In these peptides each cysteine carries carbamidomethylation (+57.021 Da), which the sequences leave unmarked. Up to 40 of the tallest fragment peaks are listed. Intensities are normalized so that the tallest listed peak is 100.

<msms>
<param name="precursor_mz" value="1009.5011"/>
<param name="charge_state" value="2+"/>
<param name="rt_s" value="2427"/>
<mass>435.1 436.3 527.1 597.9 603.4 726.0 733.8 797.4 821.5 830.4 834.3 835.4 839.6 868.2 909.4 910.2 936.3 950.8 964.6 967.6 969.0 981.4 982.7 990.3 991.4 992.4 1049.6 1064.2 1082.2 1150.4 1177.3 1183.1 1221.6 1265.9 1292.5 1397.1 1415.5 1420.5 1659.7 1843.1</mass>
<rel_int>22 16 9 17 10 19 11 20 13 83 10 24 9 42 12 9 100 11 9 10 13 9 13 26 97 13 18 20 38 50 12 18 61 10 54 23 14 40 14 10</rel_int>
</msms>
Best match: DGADPAAQAATLTTMDTVLR (prob. 99%)
Precursor mass error: +4.5 ppm; Explained intensity: 66%; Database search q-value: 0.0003; Protein match: Valine--tRNA ligase (valS, B2UMS7); Neutral mass: 2016.988 Da; Order taken from the database: D1-D4, P5-A6, T14-M15, D16-R20
Ions assigned: 527.1 b6 | 597.9 b7 | 726.0 b8 | 797.4 b9 | 821.5 y16-H2O++ | 830.4 y16++ | 835.4 y7 | 868.2 b10 | 936.3 y8 | 969.0 b11 | 1049.6 y9 | 1064.2 b12-H2O | 1082.2 b12 | 1150.4 y10 | 1183.1 b13 | 1221.6 y11 | 1292.5 y12 | 1415.5 b15 | 1420.5 y13 | 1659.7 y16

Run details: Derived from Akkermansia muciniphila ATCC BAA-835. Sample conditions: strain: Muc T (ATCC BAA-835); material: cells; genotype: wild type; medium: basal medium with 0.5% purified mucin; time: 15 h. Enzyme used for proteolysis: trypsin. Spectra were recorded on LTQ Orbitrap using CID fragmentation. Fragment m/z values are accurate only to about 0.5.